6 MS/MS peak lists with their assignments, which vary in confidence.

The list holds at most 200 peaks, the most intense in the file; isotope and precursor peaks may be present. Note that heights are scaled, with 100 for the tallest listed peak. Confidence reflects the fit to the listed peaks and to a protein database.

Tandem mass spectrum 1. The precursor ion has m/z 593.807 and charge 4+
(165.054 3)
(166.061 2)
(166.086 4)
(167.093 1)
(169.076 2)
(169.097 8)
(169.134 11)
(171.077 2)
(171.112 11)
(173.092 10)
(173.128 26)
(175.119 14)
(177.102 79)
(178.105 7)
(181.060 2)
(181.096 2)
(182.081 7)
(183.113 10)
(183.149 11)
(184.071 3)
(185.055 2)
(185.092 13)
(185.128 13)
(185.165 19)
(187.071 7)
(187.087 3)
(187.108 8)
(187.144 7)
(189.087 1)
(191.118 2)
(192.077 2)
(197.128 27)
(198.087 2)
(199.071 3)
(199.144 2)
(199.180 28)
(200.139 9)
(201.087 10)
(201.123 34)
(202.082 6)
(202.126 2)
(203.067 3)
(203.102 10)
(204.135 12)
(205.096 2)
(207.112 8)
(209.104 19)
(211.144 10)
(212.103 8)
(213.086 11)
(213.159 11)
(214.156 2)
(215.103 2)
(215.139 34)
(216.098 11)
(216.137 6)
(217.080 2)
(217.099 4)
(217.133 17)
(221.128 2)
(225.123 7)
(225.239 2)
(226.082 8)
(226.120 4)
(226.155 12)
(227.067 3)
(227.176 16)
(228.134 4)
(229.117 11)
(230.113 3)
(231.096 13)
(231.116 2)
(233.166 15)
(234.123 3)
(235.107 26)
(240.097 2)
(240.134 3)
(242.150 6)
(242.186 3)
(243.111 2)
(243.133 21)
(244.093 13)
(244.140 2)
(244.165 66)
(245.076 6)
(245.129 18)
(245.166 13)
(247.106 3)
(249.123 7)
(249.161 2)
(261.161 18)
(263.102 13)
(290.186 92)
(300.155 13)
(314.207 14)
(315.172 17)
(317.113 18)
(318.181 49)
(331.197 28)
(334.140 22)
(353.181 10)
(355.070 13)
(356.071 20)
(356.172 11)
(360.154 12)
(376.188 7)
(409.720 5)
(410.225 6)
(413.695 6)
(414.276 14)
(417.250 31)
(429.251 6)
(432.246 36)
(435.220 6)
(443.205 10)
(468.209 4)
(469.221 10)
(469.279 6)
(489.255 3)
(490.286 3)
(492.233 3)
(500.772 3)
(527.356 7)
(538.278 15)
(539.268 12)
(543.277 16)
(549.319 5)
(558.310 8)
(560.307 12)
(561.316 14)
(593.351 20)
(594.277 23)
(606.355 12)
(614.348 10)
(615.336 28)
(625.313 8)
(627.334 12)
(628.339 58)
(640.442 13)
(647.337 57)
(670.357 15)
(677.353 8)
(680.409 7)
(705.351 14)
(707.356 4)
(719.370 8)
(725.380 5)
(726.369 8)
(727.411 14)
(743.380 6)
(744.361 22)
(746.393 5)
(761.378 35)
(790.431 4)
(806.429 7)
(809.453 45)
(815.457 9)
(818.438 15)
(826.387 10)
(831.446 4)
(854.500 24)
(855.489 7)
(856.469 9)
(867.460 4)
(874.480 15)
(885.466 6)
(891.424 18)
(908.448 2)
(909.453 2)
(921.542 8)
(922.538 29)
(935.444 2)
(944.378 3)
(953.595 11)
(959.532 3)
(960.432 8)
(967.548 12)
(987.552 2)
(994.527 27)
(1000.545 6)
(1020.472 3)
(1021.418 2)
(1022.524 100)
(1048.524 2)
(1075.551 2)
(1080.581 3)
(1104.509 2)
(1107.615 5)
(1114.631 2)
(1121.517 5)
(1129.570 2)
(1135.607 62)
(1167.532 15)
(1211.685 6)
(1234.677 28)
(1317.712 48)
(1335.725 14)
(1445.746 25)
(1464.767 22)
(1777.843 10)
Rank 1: (cam)-FLVIHSMHLVTEFNSQTSPK [75%]
Interpreted peaks: 177.102 a1, 178.105 a1 isotope, 205.096 b1, 226.155 y2-H2O, 244.165 y2, 245.166 y2 isotope, 290.186 a2, 314.207 int. LVT, 318.181 b2, 331.197 y3, 417.250 b3, 432.246 y4, 469.221 int. IHSM, 543.277 y5-NH3, 560.307 y5, 647.337 y6, 761.378 y7, 806.429 b13++, 867.460 b7-H2O, 885.466 b7, 891.424 y8-NH3, 908.448 y8, 909.453 y8 isotope, 994.527 a8, 1020.472 y9-NH3, 1022.524 b8, 1075.551 y19-H2O++, 1107.615 a9, 1121.517 y10-NH3, 1135.607 b9, 1234.677 b10, 1317.712 b11-H2O, 1335.725 b11, 1464.767 b12

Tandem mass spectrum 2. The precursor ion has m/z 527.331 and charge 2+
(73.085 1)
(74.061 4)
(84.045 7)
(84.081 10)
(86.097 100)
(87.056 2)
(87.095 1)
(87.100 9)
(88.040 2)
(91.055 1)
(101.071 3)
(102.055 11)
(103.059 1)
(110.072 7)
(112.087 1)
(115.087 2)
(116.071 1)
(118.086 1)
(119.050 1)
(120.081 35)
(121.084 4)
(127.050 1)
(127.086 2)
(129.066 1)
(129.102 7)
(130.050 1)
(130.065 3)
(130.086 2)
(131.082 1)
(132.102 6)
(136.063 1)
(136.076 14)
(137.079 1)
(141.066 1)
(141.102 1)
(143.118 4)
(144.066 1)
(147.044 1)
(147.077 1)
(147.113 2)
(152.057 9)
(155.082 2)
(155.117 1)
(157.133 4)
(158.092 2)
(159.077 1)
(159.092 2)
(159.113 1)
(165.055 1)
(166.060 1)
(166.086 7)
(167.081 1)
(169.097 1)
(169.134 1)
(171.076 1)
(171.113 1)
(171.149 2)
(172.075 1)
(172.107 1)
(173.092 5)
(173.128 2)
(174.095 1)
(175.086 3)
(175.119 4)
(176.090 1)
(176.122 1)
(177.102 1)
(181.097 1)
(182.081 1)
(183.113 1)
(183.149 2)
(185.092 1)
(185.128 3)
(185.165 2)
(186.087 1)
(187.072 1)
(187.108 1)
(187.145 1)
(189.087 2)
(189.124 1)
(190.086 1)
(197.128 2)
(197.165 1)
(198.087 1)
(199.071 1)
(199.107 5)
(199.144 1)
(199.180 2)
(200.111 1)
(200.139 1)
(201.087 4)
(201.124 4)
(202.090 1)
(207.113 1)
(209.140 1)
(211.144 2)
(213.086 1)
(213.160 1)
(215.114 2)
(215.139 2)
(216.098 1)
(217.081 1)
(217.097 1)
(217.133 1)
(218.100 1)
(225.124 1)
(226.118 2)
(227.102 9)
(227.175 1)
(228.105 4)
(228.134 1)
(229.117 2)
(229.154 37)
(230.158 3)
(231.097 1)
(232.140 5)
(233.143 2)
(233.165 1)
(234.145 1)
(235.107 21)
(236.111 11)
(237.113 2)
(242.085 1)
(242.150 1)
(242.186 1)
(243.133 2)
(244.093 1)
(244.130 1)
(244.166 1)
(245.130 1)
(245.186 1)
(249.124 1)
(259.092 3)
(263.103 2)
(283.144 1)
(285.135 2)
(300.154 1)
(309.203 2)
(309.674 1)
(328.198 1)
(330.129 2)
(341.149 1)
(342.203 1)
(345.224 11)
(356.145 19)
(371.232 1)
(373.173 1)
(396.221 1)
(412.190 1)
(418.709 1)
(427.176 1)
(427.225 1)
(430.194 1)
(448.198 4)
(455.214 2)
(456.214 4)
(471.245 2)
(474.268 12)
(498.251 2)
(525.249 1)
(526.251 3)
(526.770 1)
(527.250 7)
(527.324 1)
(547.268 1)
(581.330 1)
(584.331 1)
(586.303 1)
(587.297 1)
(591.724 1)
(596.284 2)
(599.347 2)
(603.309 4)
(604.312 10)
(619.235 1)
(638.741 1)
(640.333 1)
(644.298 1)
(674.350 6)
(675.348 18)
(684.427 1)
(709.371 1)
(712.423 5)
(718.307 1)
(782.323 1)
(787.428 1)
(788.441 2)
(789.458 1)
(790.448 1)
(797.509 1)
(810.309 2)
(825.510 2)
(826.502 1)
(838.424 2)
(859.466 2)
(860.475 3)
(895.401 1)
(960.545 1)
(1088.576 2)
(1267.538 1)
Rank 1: KLELDILPL [40%]
Interpreted peaks: 84.045 immonium E-H2O, 84.081 immonium K-NH3, 86.097 immonium L/I, 87.100 immonium L/I isotope, 88.040 immonium D, 102.055 immonium E, 103.059 immonium E isotope, 132.102 y1, 211.144 y2-H2O, 229.154 y2, 230.158 y2 isotope, 242.186 b2, 342.203 int. LDI, 371.232 b3, 471.245 int. LELD, 581.330 b5-H2O, 684.427 a6, 712.423 b6, 797.509 a7, 825.510 b7

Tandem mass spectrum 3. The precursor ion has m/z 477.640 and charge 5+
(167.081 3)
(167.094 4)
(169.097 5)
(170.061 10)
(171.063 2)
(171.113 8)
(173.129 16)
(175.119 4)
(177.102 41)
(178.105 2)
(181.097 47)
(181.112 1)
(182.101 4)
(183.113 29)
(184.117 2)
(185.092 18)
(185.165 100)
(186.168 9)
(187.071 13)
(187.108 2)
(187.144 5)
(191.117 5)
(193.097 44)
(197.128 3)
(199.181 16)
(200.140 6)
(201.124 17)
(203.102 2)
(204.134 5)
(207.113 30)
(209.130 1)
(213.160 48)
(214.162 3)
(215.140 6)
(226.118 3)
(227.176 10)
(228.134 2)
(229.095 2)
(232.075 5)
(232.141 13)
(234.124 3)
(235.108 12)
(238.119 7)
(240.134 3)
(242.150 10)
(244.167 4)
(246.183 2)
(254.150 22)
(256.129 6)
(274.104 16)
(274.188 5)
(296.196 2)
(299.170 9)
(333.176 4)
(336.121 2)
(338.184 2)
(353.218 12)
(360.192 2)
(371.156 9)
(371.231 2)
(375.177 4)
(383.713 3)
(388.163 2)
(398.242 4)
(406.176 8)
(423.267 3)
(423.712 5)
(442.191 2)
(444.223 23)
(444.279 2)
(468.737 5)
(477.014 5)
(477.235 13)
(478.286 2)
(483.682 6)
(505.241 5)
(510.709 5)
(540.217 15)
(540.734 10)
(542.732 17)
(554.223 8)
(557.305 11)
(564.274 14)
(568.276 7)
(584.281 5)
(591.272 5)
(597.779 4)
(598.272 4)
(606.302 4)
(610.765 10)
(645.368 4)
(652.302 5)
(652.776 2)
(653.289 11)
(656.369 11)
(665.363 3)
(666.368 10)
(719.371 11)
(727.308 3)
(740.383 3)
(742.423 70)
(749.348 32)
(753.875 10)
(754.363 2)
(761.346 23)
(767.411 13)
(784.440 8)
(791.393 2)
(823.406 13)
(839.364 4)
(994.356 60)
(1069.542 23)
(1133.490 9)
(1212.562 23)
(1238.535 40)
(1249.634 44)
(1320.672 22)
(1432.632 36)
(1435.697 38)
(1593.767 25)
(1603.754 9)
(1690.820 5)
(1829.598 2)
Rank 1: unknown

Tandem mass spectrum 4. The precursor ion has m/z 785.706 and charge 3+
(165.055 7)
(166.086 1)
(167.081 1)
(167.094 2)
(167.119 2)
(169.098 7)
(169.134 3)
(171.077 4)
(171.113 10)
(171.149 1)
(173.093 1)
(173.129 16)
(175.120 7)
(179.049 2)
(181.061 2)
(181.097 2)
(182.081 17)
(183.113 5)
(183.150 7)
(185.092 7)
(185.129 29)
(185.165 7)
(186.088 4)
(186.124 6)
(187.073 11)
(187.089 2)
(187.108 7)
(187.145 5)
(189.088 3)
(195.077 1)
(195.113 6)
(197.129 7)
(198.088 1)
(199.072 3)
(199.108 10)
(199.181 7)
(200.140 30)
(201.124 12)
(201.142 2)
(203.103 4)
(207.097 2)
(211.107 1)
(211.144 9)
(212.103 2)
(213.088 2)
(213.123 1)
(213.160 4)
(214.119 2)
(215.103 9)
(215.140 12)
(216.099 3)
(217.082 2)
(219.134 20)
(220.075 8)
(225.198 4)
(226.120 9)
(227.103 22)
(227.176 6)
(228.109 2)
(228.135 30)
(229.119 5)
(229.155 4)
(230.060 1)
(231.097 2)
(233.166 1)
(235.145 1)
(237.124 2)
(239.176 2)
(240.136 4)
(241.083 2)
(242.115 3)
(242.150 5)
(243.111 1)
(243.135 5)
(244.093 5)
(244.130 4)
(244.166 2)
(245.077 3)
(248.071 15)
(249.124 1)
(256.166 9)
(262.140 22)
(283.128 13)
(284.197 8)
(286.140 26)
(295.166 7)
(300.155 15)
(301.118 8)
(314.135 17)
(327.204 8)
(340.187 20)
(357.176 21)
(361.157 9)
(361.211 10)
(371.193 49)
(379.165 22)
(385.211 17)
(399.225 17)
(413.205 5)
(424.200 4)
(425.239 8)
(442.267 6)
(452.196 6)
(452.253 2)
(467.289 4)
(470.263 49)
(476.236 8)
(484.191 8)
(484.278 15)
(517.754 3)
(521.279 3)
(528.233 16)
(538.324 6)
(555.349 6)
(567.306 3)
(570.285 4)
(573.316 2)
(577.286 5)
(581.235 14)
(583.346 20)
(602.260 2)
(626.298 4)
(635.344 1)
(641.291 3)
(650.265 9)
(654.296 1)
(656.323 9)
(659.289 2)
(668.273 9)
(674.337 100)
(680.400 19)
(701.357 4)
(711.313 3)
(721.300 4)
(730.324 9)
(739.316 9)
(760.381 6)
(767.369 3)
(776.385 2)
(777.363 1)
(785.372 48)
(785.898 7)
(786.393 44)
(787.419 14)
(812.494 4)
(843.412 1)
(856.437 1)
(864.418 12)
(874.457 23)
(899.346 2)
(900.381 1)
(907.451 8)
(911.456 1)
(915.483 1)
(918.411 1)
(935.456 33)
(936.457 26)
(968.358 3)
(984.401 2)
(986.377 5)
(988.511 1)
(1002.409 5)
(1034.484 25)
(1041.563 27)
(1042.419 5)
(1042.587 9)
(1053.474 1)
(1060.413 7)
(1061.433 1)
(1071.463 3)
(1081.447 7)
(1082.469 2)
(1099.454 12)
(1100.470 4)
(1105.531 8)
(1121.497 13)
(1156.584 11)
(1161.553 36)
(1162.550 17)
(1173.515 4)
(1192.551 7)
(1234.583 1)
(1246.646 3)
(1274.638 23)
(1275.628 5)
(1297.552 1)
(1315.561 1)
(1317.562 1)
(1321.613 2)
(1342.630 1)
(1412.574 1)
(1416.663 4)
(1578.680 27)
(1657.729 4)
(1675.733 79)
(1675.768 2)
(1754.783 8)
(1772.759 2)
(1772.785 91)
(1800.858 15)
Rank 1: AIVDALPPPC(cam)ESAC(cam)SLPTDVDK [90%]
Theoretical neutral mass: 2354.1134 Da
Share of listed intensity explained: 38%
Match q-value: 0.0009
Source protein: Inorganic pyrophosphatase (Ppa1, Q9D819)
Taxon: Mus musculus
Interpreted peaks: 167.119 b2-H2O, 185.129 b2, 244.130 y2-H2O, 262.140 y2, 284.197 b3, 286.140 int. VDA, 300.155 int. DAL, 314.135 int. PTD, 361.157 int. C(cam)SL, 361.211 y3, 385.211 y7-H2O++, 399.225 b4, 413.205 int. PTDV, 442.267 a5, 452.196 int. PPPC(cam), 452.253 b5-H2O, 470.263 b5, 476.236 y4, 528.233 int. PTDVD, 555.349 a6, 577.286 y5, 583.346 b6, 656.323 y6-H2O, 668.273 int. PPPC(cam)ES, 674.337 y6, 680.400 b7, 787.419 y7, 856.437 y8-H2O, 874.457 y8, 1034.484 y9, 1105.531 y10, 1192.551 y11, 1578.680 y14, 1657.729 y15-H2O, 1675.733 y15, 1754.783 y16-H2O, 1772.785 y16

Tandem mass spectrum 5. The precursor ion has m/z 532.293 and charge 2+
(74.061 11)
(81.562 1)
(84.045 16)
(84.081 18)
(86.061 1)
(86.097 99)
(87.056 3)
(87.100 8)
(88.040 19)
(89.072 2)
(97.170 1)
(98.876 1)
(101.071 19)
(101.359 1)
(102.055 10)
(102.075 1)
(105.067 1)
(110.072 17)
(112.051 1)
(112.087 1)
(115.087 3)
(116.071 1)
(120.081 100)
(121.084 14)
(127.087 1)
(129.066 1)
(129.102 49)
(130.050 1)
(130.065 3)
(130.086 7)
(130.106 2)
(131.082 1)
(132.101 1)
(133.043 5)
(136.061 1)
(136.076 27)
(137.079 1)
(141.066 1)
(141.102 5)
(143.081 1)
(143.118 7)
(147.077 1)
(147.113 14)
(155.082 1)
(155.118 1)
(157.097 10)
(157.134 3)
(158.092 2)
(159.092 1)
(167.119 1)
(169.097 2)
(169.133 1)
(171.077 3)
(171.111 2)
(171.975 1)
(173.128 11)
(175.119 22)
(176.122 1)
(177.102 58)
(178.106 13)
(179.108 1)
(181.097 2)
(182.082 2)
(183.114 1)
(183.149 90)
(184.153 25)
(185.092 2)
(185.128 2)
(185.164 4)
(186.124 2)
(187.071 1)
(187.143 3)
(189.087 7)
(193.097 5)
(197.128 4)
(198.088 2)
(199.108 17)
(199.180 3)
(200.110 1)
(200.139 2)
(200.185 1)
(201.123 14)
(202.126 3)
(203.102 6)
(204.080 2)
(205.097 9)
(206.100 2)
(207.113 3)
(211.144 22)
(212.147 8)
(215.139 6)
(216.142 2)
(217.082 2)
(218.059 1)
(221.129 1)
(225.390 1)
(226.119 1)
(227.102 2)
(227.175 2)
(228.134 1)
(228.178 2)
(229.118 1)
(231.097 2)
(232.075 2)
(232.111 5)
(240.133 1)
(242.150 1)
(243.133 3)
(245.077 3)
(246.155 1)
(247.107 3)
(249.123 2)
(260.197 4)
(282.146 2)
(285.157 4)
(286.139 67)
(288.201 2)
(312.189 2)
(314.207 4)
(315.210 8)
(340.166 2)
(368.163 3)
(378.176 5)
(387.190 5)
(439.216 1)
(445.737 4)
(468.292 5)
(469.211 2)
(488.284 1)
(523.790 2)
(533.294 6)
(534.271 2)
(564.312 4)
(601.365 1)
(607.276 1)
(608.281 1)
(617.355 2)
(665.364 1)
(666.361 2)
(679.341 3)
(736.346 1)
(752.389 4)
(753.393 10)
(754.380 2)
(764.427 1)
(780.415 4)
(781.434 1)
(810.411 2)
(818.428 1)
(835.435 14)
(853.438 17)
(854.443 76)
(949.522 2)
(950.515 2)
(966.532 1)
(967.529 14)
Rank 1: unidentified

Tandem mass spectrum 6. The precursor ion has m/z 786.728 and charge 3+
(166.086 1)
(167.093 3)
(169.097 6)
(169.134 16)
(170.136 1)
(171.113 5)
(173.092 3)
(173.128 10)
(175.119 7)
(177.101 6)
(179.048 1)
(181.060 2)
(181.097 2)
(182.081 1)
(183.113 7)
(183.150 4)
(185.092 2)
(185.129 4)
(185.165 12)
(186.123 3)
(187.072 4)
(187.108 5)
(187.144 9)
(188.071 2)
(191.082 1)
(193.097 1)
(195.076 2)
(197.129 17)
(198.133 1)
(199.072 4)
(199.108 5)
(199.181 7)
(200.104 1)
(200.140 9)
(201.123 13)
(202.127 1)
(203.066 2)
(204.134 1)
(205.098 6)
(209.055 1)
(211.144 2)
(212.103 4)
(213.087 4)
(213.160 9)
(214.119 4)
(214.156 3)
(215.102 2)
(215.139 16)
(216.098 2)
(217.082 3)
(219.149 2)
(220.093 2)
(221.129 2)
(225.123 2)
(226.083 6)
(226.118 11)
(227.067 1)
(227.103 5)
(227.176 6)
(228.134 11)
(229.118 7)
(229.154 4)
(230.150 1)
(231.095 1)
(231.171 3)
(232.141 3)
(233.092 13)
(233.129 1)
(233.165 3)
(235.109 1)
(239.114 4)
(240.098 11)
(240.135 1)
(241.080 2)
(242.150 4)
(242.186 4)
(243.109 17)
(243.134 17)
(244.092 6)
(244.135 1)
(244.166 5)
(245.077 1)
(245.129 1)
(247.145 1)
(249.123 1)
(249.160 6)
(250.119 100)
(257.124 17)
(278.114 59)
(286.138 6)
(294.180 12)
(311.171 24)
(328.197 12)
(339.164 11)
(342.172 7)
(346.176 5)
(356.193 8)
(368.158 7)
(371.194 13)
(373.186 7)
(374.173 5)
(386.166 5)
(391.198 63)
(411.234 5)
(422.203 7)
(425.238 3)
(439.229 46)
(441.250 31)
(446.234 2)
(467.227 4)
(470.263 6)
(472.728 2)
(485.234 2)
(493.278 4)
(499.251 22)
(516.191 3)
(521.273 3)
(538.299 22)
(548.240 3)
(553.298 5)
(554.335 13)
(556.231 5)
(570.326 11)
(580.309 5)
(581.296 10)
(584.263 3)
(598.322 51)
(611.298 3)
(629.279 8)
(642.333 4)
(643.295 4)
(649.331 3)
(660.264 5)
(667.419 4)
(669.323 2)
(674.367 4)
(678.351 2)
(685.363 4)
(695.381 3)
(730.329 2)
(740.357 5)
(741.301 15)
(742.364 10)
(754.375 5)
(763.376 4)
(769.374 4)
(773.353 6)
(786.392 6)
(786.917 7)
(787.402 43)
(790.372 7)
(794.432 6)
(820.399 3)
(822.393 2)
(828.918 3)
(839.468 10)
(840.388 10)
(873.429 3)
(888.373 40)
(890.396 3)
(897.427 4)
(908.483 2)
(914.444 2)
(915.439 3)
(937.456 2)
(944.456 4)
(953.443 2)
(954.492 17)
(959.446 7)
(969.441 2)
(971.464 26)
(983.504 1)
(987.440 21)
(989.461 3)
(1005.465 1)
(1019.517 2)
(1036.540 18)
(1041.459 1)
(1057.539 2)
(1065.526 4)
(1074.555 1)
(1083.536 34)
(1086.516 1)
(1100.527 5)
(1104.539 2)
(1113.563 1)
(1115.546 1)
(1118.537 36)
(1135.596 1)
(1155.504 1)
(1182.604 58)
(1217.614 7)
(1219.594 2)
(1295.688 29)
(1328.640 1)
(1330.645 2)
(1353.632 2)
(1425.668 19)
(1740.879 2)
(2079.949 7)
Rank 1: not identified

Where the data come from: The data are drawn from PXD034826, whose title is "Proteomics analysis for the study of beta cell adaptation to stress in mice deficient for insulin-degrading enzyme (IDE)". The sample originates from Mus musculus. Proteins were proteolysed with trypsin. Measurements were performed with timsTOF as the instrument. The software merged each recognised isotope cluster into one peak at charge 1.